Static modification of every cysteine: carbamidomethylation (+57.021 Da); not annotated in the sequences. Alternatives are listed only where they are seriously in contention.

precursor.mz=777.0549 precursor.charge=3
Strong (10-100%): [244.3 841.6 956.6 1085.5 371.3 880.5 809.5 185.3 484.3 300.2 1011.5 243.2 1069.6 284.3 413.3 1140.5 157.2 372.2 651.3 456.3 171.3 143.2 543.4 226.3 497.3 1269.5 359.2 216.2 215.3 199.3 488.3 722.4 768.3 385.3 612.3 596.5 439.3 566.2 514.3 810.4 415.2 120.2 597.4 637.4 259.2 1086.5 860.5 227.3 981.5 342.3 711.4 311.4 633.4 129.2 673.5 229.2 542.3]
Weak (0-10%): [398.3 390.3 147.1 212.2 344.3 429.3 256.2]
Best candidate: SQQAVDLFNQLPQNLNDTQR [fairly high]
Elemental formula: C98H157N31O35 | Precursor error: -1.3 ppm | Intensity explained: 17% | Observed mass: 2328.143 Da | Order not shown by the fragments: S1-Q2, D6-Q10, P12-Q13, N14-L15, N16-R20
Peak identities: 633.4 y5, 860.5 y7, 1085.5 y9, 543.4 y9++, 216.2 b2, 344.3 b3, 415.2 b4, 514.3 b5, 566.2 b10++, 157.2 y1-H2O, 497.3 b5-NH3, 612.3 b6-NH3, 120.2 F immonium, 1086.5 y9 M+1

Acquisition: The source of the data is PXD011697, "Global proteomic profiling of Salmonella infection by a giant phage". Sample conditions: organism: Salmonella enterica serovar Typhimurium; material: cells; medium: M9CA medium with glucose. Digest: trypsin. The instrument used was Orbitrap Fusion Lumos. Fragments were measured at unit resolution, so match them within 0.5 m/z.